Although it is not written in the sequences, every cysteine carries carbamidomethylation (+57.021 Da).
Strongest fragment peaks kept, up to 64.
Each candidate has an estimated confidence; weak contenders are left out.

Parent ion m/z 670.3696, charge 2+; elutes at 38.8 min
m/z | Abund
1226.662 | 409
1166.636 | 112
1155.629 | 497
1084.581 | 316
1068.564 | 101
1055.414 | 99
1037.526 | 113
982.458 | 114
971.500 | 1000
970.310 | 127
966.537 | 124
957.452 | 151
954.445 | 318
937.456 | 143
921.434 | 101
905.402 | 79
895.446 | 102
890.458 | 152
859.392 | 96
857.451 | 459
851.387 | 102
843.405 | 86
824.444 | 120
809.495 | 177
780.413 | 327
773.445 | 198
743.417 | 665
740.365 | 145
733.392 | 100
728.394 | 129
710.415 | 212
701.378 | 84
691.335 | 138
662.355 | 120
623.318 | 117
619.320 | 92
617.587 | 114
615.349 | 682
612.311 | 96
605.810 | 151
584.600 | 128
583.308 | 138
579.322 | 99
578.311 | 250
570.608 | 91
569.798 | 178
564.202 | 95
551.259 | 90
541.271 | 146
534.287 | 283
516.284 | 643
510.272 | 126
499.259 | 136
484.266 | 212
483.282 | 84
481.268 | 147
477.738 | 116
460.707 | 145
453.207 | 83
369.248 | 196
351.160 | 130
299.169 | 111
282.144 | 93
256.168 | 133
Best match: LAALNNQVNNLR, very strong
Chemical formula: C56H98N20O18; Theoretical neutral mass: 1338.7368 Da; Error: -9.1 ppm; Share of listed intensity explained: 50%; Bonds covered: 8 of 11; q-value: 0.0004
Peaks accounted for:
971.500  y8
615.349  y5
743.417  y6
516.284  y4
1155.629  y10
857.451  y7
1226.662  y11
1084.581  y9
534.287  y9-NH3(2+)
578.311  y10(2+)
369.248  b4
569.798  y10-NH3(2+)
499.259  y4-NH3
256.168  b3
477.738  y8-NH3(2+)
299.169  int(ALN)
579.322  b6-H2O

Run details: Enzymatic digestion was performed using trypsin. Run on timsTOF Pro.